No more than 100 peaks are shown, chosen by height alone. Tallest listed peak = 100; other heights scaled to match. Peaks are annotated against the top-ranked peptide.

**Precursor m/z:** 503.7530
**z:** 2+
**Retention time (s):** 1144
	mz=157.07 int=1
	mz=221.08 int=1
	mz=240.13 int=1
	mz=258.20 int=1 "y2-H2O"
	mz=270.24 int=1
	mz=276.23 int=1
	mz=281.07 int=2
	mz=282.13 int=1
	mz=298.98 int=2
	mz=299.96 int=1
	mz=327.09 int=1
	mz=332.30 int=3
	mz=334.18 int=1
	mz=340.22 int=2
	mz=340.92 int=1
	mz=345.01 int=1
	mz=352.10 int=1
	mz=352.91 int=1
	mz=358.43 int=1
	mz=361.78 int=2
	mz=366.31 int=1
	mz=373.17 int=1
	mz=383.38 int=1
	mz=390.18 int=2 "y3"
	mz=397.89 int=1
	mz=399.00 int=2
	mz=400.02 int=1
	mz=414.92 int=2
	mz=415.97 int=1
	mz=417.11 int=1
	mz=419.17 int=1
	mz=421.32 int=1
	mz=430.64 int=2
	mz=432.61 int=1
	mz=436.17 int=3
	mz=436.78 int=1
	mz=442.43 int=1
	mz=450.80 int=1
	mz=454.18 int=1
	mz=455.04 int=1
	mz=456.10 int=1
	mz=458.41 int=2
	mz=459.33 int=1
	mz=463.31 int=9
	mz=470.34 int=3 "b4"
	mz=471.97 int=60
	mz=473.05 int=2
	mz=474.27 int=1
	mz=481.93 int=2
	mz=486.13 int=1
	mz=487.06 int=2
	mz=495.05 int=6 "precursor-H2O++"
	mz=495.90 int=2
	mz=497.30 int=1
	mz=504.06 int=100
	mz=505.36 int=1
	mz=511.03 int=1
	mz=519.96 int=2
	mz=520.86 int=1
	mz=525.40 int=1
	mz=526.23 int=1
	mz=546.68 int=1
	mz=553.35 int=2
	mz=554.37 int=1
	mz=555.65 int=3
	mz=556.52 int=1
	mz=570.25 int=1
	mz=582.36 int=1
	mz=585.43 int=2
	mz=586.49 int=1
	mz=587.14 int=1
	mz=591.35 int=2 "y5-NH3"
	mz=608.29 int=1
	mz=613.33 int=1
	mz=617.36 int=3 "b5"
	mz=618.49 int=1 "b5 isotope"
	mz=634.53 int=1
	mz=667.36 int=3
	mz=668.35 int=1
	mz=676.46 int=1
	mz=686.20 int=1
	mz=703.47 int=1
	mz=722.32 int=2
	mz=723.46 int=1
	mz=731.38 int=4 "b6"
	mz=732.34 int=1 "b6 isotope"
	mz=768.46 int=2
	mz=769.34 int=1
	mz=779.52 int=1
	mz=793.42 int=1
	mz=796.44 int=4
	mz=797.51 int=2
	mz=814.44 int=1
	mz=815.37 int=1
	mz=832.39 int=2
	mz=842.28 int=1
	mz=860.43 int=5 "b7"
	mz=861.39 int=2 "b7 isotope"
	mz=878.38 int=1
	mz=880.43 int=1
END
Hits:
* RIEAM(+15.99)NEK - very likely, 90%
PTMs: oxidation on M5; Error: +0.1 ppm; Matched intensity: 10%; Bonds covered: 4 of 7; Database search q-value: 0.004; Order not fixed by the main ion series: R1-A4

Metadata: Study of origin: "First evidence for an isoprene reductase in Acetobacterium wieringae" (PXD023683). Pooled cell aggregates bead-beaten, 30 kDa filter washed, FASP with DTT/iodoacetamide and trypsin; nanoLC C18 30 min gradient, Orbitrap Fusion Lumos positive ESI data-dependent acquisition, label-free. Protease used: trypsin. Acquisition: HCD on Orbitrap Fusion Lumos. Fragments were measured at unit resolution, so match them within 0.5 m/z.